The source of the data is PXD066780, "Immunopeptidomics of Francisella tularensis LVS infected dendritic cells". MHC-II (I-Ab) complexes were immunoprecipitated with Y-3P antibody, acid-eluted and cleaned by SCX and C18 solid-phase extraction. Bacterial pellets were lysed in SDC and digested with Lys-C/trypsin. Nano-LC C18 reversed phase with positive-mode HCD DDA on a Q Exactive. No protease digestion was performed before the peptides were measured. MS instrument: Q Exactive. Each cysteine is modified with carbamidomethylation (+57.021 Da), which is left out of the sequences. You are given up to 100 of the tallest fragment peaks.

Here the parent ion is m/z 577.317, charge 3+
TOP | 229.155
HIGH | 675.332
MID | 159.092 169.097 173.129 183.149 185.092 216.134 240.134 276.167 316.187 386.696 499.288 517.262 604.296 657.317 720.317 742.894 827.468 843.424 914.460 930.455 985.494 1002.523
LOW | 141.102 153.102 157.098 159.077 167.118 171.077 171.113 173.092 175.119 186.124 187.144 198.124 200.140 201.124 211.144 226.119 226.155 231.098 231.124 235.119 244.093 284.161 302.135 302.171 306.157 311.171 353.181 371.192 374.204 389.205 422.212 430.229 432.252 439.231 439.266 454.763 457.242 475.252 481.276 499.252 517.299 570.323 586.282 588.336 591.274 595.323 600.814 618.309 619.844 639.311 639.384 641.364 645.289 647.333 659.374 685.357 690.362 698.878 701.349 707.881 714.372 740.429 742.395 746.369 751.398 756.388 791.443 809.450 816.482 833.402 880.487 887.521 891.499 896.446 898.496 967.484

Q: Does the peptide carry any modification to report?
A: No reportable modification.

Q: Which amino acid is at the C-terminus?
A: Residue: leucine or isoleucine (L/I).

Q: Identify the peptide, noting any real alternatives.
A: SASKTEAPAAAKSLTSPL
Probability correct: 99%
Could also be: none

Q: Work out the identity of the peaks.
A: 141.102 is int(AP-CO) | 157.098 is int(SP-CO) | 159.077 is b_2 | 169.097 is int(AP) | 173.129 is int(SL-CO) | 185.092 is int(SP) | 198.124 is int(SK-H2O) | 200.140 is int(AK) | 201.124 is int(SL) | 211.144 is y_2-H2O | 216.134 is int(SK) | 229.155 is y_2 | 231.098 is int(TE) | 240.134 is int(APA) | 284.161 is int(SLT-H2O) | 302.135 is int(TEA) | 302.171 is int(SLT) | 311.171 is int(APAA) | 316.187 is y_3 | 374.204 is b_4 | 386.696 is b_8^2 | 389.205 is int(SLTS) | 422.212 is b_9^2 | 430.229 is int(KTEA) | 439.266 is int(PAAAK) | 457.242 is b_5-H2O | 475.252 is b_5 | 586.282 is b_6-H2O | 600.814 is b_13^2 | 604.296 is b_6 | 647.333 is a_7 | 657.317 is b_7-H2O | 675.332 is b_7 | 698.878 is b_15-H2O^2 | 707.881 is b_15^2 | 742.395 is b_16-H2O^2 | 751.398 is b_16^2 | 816.482 is y_8 | 843.424 is b_9 | 887.521 is y_9 | 896.446 is b_10-H2O | 914.460 is b_10 | 967.484 is b_11-H2O | 985.494 is b_11

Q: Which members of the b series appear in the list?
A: b2, b4, b5, b6, b7, b8, b9, b10, b11, b13, b15 and b16.

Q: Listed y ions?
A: y2, y3, y8 and y9.

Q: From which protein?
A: Vesicle-associated membrane protein-associated protein B (Vapb, Q9QY76, Mus musculus), residues 144 to 161.

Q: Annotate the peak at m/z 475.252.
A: Peak m/z 475.252 -> b_5: the first 5 residues (SASKT), charge 1+.